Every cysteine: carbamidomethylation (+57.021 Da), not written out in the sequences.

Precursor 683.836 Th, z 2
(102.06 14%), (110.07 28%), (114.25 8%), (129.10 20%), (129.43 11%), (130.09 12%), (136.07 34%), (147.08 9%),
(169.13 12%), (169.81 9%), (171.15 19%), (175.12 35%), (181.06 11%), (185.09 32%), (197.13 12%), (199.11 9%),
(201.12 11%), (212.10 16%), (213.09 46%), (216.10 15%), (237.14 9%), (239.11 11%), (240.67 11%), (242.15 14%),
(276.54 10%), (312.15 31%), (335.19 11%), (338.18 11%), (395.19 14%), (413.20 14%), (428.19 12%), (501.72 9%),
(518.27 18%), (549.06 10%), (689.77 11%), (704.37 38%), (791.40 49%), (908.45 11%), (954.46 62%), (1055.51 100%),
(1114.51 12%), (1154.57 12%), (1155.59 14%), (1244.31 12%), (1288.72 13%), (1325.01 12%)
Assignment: DPVTYSSVTGGQR
Confidence: very high, 99%
Monoisotopic mass: 1365.6525 Da
Matched intensity: 60%
Taxon: Mycobacterium tuberculosis
Residues whose order the peaks leave open: D1-P2, S7-V8, T9-Q12
Labelled peaks: 1055.51 (y10); 954.46 (y9); 791.40 (y8); 213.09 (b2); 704.37 (y7); 175.12 (y1); 136.07 (imm Y); 185.09 (a2); 312.15 (b3); 518.27 (y5); 216.10 (TGG internal); 395.19 (b4-H2O); 413.20 (b4); 197.13 (PV internal); 1154.57 (y11); 169.13 (PV-CO internal); 201.12 (VT internal)

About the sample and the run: The study covers Homo sapiens and Mycobacterium tuberculosis H37Rv. Proof-of-concept study testing whether pulmonary tuberculosis can be diagnosed from exhaled breath condensate (EBC) by detecting Mycobacterium tuberculosis lipids, lipoarabinomannan and proteins. Label-free proteomics compared individual EBCs from smear-positive adult TB patients and culture- or smear-positive children with healthy adults, healthy children and adults with bacterial pneumonia, and followed some children during anti-TB treatment. Proteins were subjected to digestion with trypsin. MS instrument: Q Exactive HF-X.